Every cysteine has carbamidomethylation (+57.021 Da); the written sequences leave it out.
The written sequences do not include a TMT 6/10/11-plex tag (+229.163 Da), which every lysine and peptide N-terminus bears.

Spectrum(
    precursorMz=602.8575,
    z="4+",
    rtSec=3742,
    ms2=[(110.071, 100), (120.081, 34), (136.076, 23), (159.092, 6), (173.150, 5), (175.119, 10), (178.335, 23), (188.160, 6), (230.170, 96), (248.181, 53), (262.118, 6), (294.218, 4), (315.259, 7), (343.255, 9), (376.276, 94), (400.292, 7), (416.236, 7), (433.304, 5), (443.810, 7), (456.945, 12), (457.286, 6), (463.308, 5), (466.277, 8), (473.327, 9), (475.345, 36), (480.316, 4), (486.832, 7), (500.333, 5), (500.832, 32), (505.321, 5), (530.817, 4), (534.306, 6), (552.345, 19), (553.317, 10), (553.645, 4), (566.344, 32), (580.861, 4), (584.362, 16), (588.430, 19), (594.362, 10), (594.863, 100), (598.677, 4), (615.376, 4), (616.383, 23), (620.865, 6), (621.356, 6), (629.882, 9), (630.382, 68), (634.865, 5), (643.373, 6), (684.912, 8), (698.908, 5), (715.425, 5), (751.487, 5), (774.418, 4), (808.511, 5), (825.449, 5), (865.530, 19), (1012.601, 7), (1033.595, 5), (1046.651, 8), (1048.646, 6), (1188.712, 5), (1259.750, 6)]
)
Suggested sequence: KVLSNMGAHFGGYLVK
P(correct): 0.99
Modified residues: only the fixed ones
Elemental formula: C103[13C]12H185N24[15N]3O26S
Protein match: Troponin T, slow skeletal muscle (TNNT1, P13805)
Residues: 152-167
Protein's organism: Homo sapiens
Neutral mass: 2407.401 Da
Labelled peaks: 110.071 is Imm-H | 120.081 is Imm-F | 136.076 is Imm-Y | 230.170 is intact tag | 262.118 is int(FGG) | 294.218 is b1++ | 376.276 is y1 | 400.292 is b3++ | 443.810 is b4++ | 466.277 is b9+++ | 475.345 is y2 | 500.832 is b5++ | 534.306 is b11+++ | 553.317 is b12+++ | 566.344 is b6++ | 588.430 is y3 | 594.863 is b7++ | 630.382 is b8++ | 698.908 is b9++ | 751.487 is y4 | 808.511 is y5 | 865.530 is y6 | 1012.601 is y7 | 1188.712 is b7 | 1259.750 is b8

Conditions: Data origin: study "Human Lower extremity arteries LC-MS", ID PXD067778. The sample material stems from Homo sapiens. The study screens proteins in lower extremity arteries from patients with type 2 diabetes and from non-diabetic controls to find therapeutic targets for diabetic vascular complications. Three diabetic and three control artery samples, obtained at amputation, were labelled with a 6-plex TMT and measured together in repeated injections. Conditions of this sample: material: lower extremity artery. Cleaved with trypsin. Recorded with HCD fragmentation (instrument: TripleTOF 5600).